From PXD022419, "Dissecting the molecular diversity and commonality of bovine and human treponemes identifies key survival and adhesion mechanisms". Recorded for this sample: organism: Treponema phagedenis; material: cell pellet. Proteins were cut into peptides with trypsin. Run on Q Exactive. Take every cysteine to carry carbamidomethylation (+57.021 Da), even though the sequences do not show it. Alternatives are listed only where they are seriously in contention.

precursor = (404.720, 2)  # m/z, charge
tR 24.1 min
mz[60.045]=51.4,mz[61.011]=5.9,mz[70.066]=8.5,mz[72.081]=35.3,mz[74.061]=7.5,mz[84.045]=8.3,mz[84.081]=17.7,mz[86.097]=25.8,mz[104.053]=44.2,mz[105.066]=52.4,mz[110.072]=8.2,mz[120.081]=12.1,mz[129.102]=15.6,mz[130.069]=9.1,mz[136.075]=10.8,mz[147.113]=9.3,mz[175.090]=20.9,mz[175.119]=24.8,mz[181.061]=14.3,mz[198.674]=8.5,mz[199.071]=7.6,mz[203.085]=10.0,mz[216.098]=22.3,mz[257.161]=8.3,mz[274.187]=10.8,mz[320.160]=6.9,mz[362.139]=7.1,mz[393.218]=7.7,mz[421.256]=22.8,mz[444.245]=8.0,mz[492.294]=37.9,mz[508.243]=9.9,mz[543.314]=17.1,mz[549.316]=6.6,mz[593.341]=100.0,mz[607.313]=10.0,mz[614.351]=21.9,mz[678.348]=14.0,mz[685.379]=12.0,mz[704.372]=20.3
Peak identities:
| m/z | ion |
|---|---|
| 60.045 | a(1) |
| 72.081 | immonium V |
| 74.061 | immonium T |
| 84.045 | immonium Q-NH3 |
| 120.081 | immonium F |
| 175.119 | y(1) |
| 199.071 | b(2)-NH3 |
| 216.098 | b(2) |
| 257.161 | y(2)-NH3 |
| 274.187 | y(2) |
| 320.160 | int. TAF |
| 421.256 | y(3) |
| 492.294 | y(4) |
| 593.341 | y(5) |
| 704.372 | y(6)-NH3 |
Possible identities:
1. SQTAFVR	firm, 99%
Modifications: none
Chemical formula: C35H57N11O11
Calculated mass: 807.4239 Da
Intensity explained: 50%
Bonds covered: 5 of 6
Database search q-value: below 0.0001
Measured neutral mass: 807.425 Da
Order not fixed by the main ion series: S1-Q2
Probably co-isolated: MAVDM(ox)VK/2 at m/z 405.20, with y(1) 147.113, b(2) 203.085, y(3) 393.218, y(4) 508.243, y(5) 607.313, y(6) 678.348